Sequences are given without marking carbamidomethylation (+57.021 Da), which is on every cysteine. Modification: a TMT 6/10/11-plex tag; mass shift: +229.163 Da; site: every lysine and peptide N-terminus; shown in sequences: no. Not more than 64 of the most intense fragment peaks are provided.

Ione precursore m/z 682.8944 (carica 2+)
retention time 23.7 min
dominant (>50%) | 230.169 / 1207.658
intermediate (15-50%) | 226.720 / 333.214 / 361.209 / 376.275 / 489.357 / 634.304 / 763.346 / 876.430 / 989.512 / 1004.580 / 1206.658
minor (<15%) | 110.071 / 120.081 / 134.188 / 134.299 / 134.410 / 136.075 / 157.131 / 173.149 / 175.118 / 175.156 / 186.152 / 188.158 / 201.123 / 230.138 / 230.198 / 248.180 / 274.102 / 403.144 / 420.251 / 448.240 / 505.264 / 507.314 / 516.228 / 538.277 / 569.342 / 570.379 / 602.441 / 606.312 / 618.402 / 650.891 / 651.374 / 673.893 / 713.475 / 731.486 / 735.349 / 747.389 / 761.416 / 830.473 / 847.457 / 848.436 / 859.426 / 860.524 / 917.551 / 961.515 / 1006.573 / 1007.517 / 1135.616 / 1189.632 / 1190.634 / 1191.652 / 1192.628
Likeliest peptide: MSGEELLK
Probability: 0.99
Modifications: only the fixed ones; Formula: C54[13C]8H107N11[15N]2O18S; Calculated mass: 1363.7787 Da; Cleavages seen: 7 of 7; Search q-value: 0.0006; Residues whose order the peaks leave open: none
Ions assigned:
ion	m/z
y1	376.28
y2	489.36
y3	602.44
y4	731.49
y5	860.52
y6	917.55
y7	1004.58
b1	361.21
b2	448.24
b3	505.26
b4	634.30
b5	763.35
b6	876.43
b7	989.51
y4-H2O	713.48
a1	333.21
a2	420.25
a4	606.31
a5	735.35
a6	848.44
a7	961.52
precursor-H2O^2	673.89
internal SGE	274.10
internal SGEE	403.14
intact tag	230.17

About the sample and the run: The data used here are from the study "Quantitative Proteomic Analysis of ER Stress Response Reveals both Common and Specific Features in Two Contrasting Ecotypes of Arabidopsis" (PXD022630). Taxon: Arabidopsis thaliana. Conditions of this sample: material: whole seedlings. Digestion enzyme: trypsin. Recorded with HCD fragmentation (instrument: Q Exactive).